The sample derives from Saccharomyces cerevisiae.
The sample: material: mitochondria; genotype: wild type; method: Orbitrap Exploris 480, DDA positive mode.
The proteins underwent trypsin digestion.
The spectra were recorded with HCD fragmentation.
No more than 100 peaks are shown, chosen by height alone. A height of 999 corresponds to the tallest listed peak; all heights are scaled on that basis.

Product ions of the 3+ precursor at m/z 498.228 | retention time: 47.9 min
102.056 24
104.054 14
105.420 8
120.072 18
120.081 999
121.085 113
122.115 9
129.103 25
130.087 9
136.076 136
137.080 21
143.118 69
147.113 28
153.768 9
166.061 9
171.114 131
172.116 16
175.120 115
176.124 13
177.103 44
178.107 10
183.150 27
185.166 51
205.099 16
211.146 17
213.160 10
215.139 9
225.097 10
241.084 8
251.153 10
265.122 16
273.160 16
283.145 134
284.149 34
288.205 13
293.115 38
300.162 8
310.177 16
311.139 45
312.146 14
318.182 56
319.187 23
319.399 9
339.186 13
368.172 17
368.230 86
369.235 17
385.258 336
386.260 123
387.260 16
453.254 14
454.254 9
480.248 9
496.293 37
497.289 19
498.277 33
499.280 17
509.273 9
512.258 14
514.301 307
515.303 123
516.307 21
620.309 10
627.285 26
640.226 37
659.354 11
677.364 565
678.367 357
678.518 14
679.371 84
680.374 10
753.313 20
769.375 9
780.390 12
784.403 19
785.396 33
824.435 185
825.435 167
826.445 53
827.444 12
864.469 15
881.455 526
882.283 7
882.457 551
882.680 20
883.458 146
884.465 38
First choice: DHEEELIDAMYK
Confidence in the match: fairly high, 90%
Modified residues: none | Monoisotopic mass: 1491.6552 Da | Cleavages seen: 6 of 11 | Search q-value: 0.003 | Protein: Fatty aldehyde dehydrogenase HFD1 (HFD1, Q04458) | Residues: 62-73 | Organism: Saccharomyces cerevisiae | Residues the ladder does not order: D1-E5, A9-M10
Peak assignments: 102.056 (immonium E), 104.054 (immonium M), 129.103 (y1-H2O+), 130.087 (y1-NH3+), 136.076 (immonium Y), 137.080 (immonium Y 13C), 147.113 (y1+), 225.097 (a2+), 310.177 (y2+), 512.258 (y4+), 627.285 (y5+), 640.226 (b5+), 753.313 (b6+)
Further peaks fit a co-eluting peptide: LGFYEPIR, charge 2, m/z 497.77; its peaks: 171.114 (b2+), 175.120 (y1+), 288.205 (y2+), 318.182 (b3+), 385.258 (y3+), 514.301 (y4+), 677.364 (y5+), 824.435 (y6+), 881.455 (y7+)